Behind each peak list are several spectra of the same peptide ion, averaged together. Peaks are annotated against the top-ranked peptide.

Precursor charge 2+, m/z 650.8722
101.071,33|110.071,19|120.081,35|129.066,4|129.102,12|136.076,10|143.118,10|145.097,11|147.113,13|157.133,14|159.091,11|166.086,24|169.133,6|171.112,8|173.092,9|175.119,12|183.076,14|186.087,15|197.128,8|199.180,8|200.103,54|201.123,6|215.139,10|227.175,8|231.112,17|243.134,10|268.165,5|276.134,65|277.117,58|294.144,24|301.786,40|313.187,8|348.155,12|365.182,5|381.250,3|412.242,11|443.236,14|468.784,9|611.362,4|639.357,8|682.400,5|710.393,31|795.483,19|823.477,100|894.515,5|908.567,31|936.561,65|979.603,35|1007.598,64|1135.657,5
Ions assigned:
101.071,a2
120.081,immonium F
129.066,b2
143.118,int. VA-CO
145.097,int. AT-CO
166.086,y1
169.133,int. PV-CO
171.112,int. VA
173.092,int. AT
197.128,int. PV
199.180,int. LL-CO
200.103,int. AQ
227.175,int. LL
268.165,int. PVA
276.134,y2-H2O
277.117,y2-NH3
294.144,y2
313.187,int. LAQ
348.155,y3-NH3
365.182,y3
381.250,int. PVAL
412.242,b9++
443.236,b5
468.784,b10++
611.362,a7
639.357,b7
682.400,a8
710.393,b8
795.483,a9
823.477,b9
908.567,a10
936.561,b10
979.603,a11
1007.598,b11
1135.657,b12
Candidate: GATGRPVALLAQF - 99%
Modified residues: none
Monoisotopic mass: 1299.7299 Da
Intensity explained: 79%
Bond coverage: 8 of 12
Species: Escherichia coli

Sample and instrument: The analysed material came from Escherichia coli. Precursor fragmentation: HCD.